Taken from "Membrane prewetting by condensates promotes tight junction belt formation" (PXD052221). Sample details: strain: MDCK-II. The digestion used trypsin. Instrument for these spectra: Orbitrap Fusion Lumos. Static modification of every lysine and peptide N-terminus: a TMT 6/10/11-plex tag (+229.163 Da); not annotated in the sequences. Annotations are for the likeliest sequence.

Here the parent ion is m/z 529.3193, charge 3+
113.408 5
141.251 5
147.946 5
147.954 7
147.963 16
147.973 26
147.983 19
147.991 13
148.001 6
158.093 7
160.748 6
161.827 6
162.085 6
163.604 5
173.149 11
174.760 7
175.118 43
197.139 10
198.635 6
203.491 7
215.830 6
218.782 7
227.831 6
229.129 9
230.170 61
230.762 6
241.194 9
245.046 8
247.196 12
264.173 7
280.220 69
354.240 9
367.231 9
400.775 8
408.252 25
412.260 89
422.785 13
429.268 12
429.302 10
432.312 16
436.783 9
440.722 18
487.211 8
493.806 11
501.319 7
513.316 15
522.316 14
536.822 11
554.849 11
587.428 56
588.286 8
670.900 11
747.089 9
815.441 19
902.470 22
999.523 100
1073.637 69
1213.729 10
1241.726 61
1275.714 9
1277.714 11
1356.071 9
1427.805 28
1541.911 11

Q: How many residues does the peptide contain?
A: The peptide has 12 residues.

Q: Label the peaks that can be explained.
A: y1-NH3 = 158.093, y1 = 175.118, y2-NH3 = 229.129, cleaved tag = 230.170, b4(2+) = 436.783, b6(2+) = 493.806, y5 = 513.316, b1 = 587.428, b10(2+) = 670.900, y9 = 815.441, y10 = 902.470, y11 = 999.523, b7 = 1073.637, a9 = 1213.729, b9 = 1241.726

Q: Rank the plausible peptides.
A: KPSTGGSPAVAR [99%]

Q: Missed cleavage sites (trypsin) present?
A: Missed cleavages: none.

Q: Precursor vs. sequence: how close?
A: Theoretical m/z 529.3191; mass error +0.5 ppm.

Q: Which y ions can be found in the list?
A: y1, y5, y9, y10 and y11.

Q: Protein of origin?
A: MAP7 domain containing 1 (A0A8C0NNI8), residues 355 to 366; number of other genes with the same peptide: 4.